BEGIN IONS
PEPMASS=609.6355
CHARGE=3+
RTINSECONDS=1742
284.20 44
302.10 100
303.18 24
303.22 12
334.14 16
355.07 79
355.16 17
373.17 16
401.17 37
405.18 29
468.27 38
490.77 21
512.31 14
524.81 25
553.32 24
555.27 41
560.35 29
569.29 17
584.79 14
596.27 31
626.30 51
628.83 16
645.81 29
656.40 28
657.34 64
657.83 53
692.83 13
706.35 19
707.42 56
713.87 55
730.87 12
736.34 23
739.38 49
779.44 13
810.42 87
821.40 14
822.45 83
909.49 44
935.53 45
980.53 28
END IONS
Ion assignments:
  302.10 b3
  303.18 y3
  334.14 int GFE
  373.17 a4
  401.17 b4
  405.18 int GFEA
  490.77 y10^2+
  626.30 y6
  628.83 y12^2+
  713.87 y14^2+
  739.38 y7
  810.42 y8
  909.49 y9
  980.53 y10
Possible identities:
* GDEVLGFEAVALAHDGAR | 90%
Elemental formula: C79H123N23O27; Calculated monoisotopic mass: 1825.8959 Da; Backbone bonds with an ion: 9 of 17; From protein: Lipoprotein (MXAN_6225, Q1CZ17); Residues: 202-219; Observed mass: 1825.885 Da
Probable co-eluting peptide: LGLLDFGSIKR (2+), giving b3 284.20, y2 303.22, b5 512.31, y5 560.35, y6 707.42, y7 822.45, y8 935.53

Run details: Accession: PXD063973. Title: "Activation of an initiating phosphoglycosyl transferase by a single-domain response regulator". organism=Myxococcus xanthus DK 1622. Protease: trypsin. Recorded with HCD fragmentation (instrument: Orbitrap Exploris 480).